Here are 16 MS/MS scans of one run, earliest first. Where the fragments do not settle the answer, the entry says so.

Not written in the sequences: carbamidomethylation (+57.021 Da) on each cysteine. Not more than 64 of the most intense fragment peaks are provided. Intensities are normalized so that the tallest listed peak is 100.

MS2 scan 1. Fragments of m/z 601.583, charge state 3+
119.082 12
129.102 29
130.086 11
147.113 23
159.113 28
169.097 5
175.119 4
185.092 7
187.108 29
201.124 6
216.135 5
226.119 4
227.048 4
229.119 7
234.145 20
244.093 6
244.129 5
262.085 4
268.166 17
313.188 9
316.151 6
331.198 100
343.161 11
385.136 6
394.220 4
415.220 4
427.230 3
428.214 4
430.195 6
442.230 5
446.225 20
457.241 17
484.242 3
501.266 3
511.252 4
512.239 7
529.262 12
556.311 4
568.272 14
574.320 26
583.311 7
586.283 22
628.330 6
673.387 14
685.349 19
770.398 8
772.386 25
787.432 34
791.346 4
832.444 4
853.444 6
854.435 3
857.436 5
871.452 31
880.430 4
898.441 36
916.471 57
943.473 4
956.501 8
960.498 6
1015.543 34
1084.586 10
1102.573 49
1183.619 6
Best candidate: TCPDGDMQPHETDATK
Chance of being right: 60%
Other contenders: none in contention
Measured neutral mass: 1801.727 Da
Peak identities:
129.102: y1-H2O
130.086: y1-NH3
147.113: y1
262.085: b2
880.430: y8-H2O
898.441: y8
Likely also present: VSVENVKDPSK (2+), giving b2 187.108, y2 234.145, y3 331.198, b4 415.220, y4 446.225, b5 529.262, y5 574.320, b6 628.330, y6 673.387, y7 787.432, b8 871.452, y8 916.471, y9 1015.543, y10 1102.573

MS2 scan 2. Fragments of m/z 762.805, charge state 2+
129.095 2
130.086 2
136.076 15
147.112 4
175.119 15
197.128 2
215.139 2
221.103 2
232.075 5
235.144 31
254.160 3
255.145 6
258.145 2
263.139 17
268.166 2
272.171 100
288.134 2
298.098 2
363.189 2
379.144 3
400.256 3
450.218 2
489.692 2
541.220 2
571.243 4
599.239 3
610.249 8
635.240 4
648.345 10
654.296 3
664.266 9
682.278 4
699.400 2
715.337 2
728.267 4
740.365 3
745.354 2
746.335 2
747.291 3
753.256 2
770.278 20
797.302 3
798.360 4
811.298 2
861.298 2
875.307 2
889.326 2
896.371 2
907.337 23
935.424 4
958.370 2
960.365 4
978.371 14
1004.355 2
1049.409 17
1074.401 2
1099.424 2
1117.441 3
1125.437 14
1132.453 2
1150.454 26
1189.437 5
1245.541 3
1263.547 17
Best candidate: ACFM[Oxidation]HM[Oxidation]DVNDPR
Chance of being right: 90%
Other contenders: none in contention
Measured neutral mass: 1523.595 Da
Peak identities:
175.119: y1
232.075: b2
254.160: y2-H2O
255.145: y2-NH3
272.171: y2
379.144: b3
599.239: b5-CH4SO
715.337: y6
861.298: b7-CH4SO
960.365: b8-CH4SO
1189.437: b10-CH4SO

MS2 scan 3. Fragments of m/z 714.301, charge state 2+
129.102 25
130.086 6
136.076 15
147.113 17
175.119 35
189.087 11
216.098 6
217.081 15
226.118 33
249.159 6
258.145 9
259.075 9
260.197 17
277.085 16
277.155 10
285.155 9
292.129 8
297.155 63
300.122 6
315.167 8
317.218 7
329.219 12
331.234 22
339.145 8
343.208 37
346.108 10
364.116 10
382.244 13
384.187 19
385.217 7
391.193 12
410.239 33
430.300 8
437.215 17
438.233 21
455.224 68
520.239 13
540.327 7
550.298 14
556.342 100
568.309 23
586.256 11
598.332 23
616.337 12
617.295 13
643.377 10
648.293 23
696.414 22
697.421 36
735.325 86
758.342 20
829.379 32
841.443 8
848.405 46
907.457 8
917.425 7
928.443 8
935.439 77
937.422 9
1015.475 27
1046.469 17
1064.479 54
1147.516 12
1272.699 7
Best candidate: SEM[Oxidation]ESLSQETDR
Chance of being right: 99%
Other contenders: none in contention
Measured neutral mass: 1426.587 Da
Peak identities:
175.119: y1
189.087: a2
217.081: b2
346.108: b3-H2O
364.116: b3
391.193: y3
520.239: y4
648.293: y5
735.325: y6
848.405: y7
917.425: y8-H2O
935.439: y8
1046.469: y9-H2O
1064.479: y9
1147.516: y10-CH4SO

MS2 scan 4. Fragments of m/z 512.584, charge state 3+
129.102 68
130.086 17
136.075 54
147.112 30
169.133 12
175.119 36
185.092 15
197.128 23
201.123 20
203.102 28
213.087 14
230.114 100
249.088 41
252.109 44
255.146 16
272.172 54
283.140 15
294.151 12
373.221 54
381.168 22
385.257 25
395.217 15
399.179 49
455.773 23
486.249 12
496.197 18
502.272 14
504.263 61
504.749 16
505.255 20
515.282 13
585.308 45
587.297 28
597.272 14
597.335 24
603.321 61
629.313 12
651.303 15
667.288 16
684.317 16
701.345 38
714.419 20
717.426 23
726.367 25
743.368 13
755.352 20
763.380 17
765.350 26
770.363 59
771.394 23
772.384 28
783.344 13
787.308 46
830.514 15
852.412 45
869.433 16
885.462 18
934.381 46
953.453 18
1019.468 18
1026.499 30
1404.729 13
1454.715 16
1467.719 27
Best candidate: KLMETPANM[Oxidation]MTPR
Chance of being right: 99%
Other contenders: none in contention
Measured neutral mass: 1534.730 Da
Peak identities:
175.119: y1
255.146: y2-NH3
272.172: y2
283.140: int(PAN)
373.221: b3
486.249: y4-H2O
502.272: b4
504.263: y4
585.308: b5-H2O
587.297: y5-CH4SO
603.321: b5
651.303: y5
701.345: y6-CH4SO
765.350: y6
771.394: b7
772.384: y7-CH4SO
869.433: y8-CH4SO
885.462: b8

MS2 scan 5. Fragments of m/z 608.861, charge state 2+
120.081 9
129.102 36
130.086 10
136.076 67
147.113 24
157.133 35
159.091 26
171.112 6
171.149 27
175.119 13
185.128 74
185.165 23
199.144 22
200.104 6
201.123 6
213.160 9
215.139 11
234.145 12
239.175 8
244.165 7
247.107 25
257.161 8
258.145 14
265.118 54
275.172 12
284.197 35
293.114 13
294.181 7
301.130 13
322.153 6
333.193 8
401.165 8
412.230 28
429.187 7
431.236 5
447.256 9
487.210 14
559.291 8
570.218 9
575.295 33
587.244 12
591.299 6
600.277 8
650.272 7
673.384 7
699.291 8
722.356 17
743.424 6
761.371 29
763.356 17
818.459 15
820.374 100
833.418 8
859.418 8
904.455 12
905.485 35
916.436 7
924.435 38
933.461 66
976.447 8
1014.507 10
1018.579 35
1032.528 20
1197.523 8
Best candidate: VVLSSIDKVEK
Chance of being right: 90%
Other contenders: none in contention
Measured neutral mass: 1215.707 Da
Peak identities:
129.102: y1-H2O
130.086: y1-NH3
147.113: y1
171.149: a2
199.144: b2
258.145: y2-H2O
818.459: y7
905.485: y8
1018.579: y9
Likely also present: EYYWYHQK (2+), giving y2 275.172, b2 293.114, y3 412.230, y4 575.295, y5 761.371, y6 924.435

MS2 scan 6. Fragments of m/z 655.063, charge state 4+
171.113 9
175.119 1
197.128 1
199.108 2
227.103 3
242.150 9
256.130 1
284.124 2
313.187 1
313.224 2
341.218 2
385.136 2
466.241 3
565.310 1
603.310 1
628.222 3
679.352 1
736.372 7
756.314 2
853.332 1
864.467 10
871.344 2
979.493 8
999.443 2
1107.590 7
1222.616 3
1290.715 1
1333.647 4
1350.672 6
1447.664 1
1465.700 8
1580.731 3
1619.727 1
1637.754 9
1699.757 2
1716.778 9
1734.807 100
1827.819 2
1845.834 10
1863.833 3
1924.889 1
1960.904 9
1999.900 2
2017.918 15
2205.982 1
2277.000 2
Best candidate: AVAVAGMGPEPGDDQDKDKGNVYQR
Chance of being right: 99%
Other contenders: none in contention
Measured neutral mass: 2616.223 Da
Peak identities:
171.113: b2
175.119: y1
199.108: int(PE-CO)
227.103: int(PE)
242.150: b3
284.124: int(GPE)
313.224: a4
341.218: b4
385.136: int(PGDD)
466.241: y3
565.310: y4
628.222: int(PGDDQD)
679.352: y5
736.372: y6
864.467: y7
979.493: y8
1107.590: y9
1222.616: y10
1333.647: y11-NH3
1350.672: y11
1465.700: y12
1580.731: y13
1619.727: y14-H2O
1637.754: y14
1716.778: y15-H2O
1734.807: y15
1845.834: y16-H2O
1863.833: y16
1960.904: y17
1999.900: y18-H2O
2017.918: y18
2205.982: y20
2277.000: y21

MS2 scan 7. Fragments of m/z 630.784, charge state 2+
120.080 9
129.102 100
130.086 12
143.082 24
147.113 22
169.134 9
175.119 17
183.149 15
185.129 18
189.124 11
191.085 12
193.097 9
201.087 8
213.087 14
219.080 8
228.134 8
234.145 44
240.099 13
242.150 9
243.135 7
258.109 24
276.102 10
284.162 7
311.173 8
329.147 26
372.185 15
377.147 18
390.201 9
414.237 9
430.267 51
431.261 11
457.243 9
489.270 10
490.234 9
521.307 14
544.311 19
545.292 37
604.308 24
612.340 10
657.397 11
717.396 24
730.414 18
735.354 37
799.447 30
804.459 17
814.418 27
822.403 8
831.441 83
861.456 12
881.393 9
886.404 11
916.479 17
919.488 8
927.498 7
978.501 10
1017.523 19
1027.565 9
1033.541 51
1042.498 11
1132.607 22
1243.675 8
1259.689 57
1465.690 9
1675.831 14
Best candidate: SMGVETM[Oxidation]FSQK
Chance of being right: 90%
Other contenders: none in contention
Measured neutral mass: 1259.553 Da
Peak identities:
120.080: imm. F
129.102: y1-H2O
130.086: y1-NH3
147.113: y1
191.085: a2
219.080: b2
276.102: b3
822.403: y7-CH4SO
886.404: y7
1042.498: y9
Likely also present: KVNDFINPVSK (2+), giving y2 234.145, y4 430.267, b4 457.243, y5 544.311, b5 604.308, y6 657.397, b6 717.396, y7 804.459, b7 831.441, y8 919.488, b9 1027.565, y9 1033.541, y10 1132.607

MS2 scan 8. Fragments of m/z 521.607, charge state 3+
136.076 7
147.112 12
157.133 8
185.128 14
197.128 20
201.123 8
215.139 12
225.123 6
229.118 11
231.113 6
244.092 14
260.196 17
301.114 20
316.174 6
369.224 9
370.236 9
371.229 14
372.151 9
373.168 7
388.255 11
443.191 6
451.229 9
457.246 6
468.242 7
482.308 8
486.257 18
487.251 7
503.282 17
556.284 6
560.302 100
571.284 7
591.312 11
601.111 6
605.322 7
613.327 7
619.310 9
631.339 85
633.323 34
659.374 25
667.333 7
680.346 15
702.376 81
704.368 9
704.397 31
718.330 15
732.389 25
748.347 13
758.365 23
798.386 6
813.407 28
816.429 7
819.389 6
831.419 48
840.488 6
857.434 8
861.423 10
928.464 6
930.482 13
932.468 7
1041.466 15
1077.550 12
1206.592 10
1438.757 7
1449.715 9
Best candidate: IDKEFVEAAGDQLK
Chance of being right: 99%
Other contenders: none in contention
Measured neutral mass: 1561.799 Da
Peak identities:
147.112: y1
201.123: a2
229.118: b2
244.092: int(DQ)
260.196: y2
301.114: int(GDQ)
316.174: y6(2+)
371.229: y3-NH3
372.151: int(AGDQ)
373.168: int(DKE)
388.255: y3
468.242: b4-H2O
486.257: b4
503.282: y4
560.302: y5
613.327: y6-H2O
631.339: y6
633.323: b5
702.376: y7
704.397: a6
732.389: b6
813.407: y8-H2O
831.419: y8
861.423: b7
930.482: y9
932.468: b8
1077.550: y10
1206.592: y11
1449.715: y13

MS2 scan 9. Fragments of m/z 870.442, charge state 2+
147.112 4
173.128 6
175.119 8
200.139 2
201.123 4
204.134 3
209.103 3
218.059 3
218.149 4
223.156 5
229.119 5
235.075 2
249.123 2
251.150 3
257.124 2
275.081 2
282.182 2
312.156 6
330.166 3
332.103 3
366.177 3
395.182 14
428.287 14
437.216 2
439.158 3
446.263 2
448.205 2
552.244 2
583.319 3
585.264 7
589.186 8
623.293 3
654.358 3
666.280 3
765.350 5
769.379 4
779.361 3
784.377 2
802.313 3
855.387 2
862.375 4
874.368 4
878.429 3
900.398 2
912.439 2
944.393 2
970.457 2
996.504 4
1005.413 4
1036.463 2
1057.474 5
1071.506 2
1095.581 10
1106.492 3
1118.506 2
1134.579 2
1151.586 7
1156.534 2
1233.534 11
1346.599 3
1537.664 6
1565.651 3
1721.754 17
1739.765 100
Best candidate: SIGCNIVNIDAHDLAK
Chance of being right: 90%
Other contenders: none in contention
Measured neutral mass: 1738.869 Da
Peak identities:
147.112: y1
173.128: a2
200.139: y2-H2O
201.123: b2
218.149: y2
446.263: y4
583.319: y5
654.358: y6
769.379: y7
996.504: y9
1095.581: y10

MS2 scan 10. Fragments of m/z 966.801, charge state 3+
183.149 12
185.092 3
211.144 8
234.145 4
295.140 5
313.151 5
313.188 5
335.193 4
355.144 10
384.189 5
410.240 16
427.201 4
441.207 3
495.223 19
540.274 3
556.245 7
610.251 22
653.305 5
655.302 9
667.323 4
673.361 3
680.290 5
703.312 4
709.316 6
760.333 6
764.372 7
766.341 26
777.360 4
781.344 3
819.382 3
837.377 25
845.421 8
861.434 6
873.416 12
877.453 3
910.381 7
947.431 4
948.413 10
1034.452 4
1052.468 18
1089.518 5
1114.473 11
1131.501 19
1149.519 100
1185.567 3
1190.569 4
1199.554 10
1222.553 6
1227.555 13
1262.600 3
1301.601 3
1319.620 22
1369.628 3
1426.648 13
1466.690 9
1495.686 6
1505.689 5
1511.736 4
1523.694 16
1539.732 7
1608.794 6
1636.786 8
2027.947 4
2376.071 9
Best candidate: LPPSKPPCPPMTEFGIPSQAGVDCTSK
Chance of being right: 99%
Other contenders: none in contention
Measured neutral mass: 2897.381 Da
Peak identities:
183.149: a2
185.092: int(PS)
211.144: b2
234.145: y2
295.140: int(PSQ-H2O)
313.151: int(PSQ)
313.188: int(PSK)
335.193: y3
355.144: int(PPC)
384.189: int(PSQA)
410.240: int(PPSK)
427.201: int(PPMT)
441.207: int(PSQAG)
495.223: y4
540.274: int(PSQAGV)
556.245: int(PPMTE)
610.251: y5
667.323: int(PSKPPC)
680.290: int(PPCPPM)
703.312: int(PPMTEF)
709.316: y6
766.341: y7
837.377: y8
877.453: b8
947.431: y9-H2O
948.413: y9-NH3
1034.452: y10-H2O
1052.468: y10
1131.501: y11-H2O
1149.519: y11
1262.600: y12
1319.620: y13
1466.690: y14
1608.794: a15
1636.786: b15
2376.071: y22

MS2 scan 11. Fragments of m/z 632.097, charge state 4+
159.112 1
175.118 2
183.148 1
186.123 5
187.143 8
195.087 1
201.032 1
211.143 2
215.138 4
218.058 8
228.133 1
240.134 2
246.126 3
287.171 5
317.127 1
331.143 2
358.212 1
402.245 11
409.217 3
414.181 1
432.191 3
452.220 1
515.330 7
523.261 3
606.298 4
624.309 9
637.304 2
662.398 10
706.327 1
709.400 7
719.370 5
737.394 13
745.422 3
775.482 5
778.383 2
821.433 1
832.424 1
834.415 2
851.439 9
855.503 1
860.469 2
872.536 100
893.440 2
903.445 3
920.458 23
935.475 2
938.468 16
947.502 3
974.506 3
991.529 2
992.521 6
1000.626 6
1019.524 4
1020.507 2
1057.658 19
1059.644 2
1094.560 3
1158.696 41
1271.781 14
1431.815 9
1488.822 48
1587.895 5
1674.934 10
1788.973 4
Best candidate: TLGHTNINSVGCITGKPLFLGGIR
Chance of being right: 98%
Other contenders: none in contention
Measured neutral mass: 2524.359 Da
Peak identities:
175.118: y1
183.148: int(PL-CO)
186.123: int(GK)
187.143: a2
195.087: int(GH)
211.143: int(PL)
215.138: b2
218.058: int(GC)
228.133: int(NI)
287.171: int(TGK)
317.127: int(VGC)
331.143: int(GCI)
358.212: int(PLF)
402.245: y4
409.217: b4
432.191: int(GCIT)
515.330: y5
606.298: b6-H2O
624.309: b6
662.398: y6
709.400: a7
737.394: b7
775.482: y7
834.415: b8-NH3
851.439: b8
855.503: y8-NH3
872.536: y8
920.458: b9-H2O
938.468: b9
1000.626: y9
1019.524: b10-H2O
1020.507: b10-NH3
1057.658: y10
1094.560: b11
1158.696: y11
1271.781: y12
1431.815: y13
1488.822: y14
1587.895: y15
1674.934: y16
1788.973: y17

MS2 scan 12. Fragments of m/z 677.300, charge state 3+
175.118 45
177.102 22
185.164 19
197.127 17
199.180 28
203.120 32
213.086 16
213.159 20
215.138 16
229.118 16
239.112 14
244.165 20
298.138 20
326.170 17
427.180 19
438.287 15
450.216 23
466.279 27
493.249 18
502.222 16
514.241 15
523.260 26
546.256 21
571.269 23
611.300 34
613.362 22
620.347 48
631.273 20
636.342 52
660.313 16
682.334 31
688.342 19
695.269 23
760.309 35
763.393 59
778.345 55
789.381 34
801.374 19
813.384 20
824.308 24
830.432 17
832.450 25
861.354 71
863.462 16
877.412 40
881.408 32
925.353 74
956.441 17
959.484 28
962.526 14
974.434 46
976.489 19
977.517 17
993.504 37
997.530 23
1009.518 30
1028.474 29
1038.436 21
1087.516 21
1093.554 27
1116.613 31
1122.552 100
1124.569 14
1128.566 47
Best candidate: GFDQQMATLLTEEM[Oxidation]EDR
Chance of being right: 90%
Other contenders: none in contention
Measured neutral mass: 2028.878 Da
Peak identities:
175.118: y1
177.102: a2
502.222: y4-CH4SO
695.269: y5
760.309: b7-H2O
824.308: y6
861.354: b8-H2O
925.353: y7
974.434: b9-H2O
1038.436: y8
1087.516: b10-H2O
Likely also present: VCTLTPELAAVVGQESMAR (3+), giving y7 778.345, b7 801.374, y8 877.412, y9 976.489

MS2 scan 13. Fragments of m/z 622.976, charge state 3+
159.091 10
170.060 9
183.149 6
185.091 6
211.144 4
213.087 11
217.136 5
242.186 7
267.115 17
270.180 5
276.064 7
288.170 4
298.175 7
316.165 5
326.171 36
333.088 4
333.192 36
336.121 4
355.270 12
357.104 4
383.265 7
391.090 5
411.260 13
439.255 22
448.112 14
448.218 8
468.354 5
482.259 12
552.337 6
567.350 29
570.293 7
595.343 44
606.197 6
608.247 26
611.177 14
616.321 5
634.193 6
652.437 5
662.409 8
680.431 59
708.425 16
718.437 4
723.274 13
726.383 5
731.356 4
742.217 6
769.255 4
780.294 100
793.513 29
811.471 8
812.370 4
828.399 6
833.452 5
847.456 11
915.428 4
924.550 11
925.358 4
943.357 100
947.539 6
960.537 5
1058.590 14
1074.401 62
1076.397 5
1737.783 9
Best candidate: IKIPDLIMYGDCDWK
Chance of being right: 99%
Other contenders: none in contention
Measured neutral mass: 1865.906 Da
Peak identities:
159.091: imm. W
183.149: int(IP-CO)
185.091: int(PD-CO)
211.144: int(IP)
213.087: int(PD)
242.186: b2
276.064: int(DC)
316.165: y2-NH3
326.171: int(IPD)
333.088: int(GDC)
333.192: y2
355.270: b3
391.090: int(DCD)
439.255: int(IPDL)
448.112: int(GDCD)
448.218: y3
567.350: b5
570.293: int(PDLIM)
608.247: y4
652.437: a6
680.431: b6
723.274: y5
780.294: y6
793.513: b7
924.550: b8
943.357: y7
1074.401: y8

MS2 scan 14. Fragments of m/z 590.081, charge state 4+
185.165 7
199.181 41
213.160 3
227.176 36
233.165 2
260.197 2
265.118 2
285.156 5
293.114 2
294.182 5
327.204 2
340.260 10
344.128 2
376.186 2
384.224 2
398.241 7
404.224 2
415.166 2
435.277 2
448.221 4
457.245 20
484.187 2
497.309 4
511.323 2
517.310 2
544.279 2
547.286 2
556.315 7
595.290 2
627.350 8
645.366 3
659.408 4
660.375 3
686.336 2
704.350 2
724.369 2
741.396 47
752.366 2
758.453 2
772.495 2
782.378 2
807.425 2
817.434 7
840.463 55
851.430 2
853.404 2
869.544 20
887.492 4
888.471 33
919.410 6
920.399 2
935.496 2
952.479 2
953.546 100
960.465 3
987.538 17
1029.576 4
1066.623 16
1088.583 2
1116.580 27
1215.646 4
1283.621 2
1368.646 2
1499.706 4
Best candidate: AHVHASTLAVEVLCPLTNLLAK
Chance of being right: 90%
Other contenders: none in contention
Measured neutral mass: 2356.295 Da
Peak identities:
435.277: y8(2+)
659.408: y6
686.336: b7-H2O
704.350: b7
772.495: y7
817.434: b8
869.544: y8
888.471: b9
987.538: b10
1029.576: y9
1088.583: a11
1116.580: b11
1215.646: b12

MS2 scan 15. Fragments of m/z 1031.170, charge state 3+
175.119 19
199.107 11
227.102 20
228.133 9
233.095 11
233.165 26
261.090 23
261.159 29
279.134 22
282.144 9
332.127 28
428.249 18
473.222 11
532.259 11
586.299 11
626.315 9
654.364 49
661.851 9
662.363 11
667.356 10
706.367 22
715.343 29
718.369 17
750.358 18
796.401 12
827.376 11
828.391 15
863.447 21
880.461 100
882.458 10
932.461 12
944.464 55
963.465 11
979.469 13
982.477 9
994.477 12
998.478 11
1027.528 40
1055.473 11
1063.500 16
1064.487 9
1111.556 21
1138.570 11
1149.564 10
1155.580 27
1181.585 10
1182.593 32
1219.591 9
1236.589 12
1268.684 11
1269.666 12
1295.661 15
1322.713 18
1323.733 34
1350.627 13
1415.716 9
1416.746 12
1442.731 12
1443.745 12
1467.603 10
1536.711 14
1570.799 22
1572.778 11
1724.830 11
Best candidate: MEAINNLGFGHSNNLFLQFPEPM[Oxidation]WLR
Chance of being right: 60%
Other contenders: none in contention
Measured neutral mass: 3090.488 Da
Peak identities:
175.119: y1
233.095: a2
261.090: b2
332.127: b3
718.369: y5
880.461: y7-CH4SO
944.464: y7
1027.528: y8-CH4SO
1219.591: y9
1268.684: y10-CH4SO

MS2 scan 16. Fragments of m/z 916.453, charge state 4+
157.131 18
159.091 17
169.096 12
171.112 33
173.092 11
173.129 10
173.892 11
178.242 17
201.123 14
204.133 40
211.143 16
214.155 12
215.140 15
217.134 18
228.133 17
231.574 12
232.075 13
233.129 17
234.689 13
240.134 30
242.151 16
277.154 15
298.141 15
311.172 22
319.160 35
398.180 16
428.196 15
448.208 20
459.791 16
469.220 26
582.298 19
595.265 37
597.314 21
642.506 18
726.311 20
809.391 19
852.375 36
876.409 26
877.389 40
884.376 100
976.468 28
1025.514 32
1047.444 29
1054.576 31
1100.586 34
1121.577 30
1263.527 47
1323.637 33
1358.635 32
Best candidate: GISATTTALLNQFVCKPNWALIDTYGTMFEDGK
Chance of being right: 90%
Other contenders: none in contention
Measured neutral mass: 3661.783 Da
Peak identities:
159.091: imm. W
171.112: b2
173.092: int(AT)
173.129: int(IS-CO)
201.123: int(IS)
204.133: y2
228.133: int(LN)
240.134: b3-H2O
298.141: y5(2+)
311.172: b4-H2O
319.160: y3
398.180: int(PNW)
448.208: y4
469.220: int(PNWA)
582.298: int(PNWAL)
595.265: y5
726.311: y6
884.376: y8
1047.444: y9
1263.527: y11
1358.635: y23-H2O(2+)

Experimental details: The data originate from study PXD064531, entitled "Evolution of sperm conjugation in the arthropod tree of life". Protein digestion was performed with trypsin. Source instrument: Orbitrap Fusion Lumos.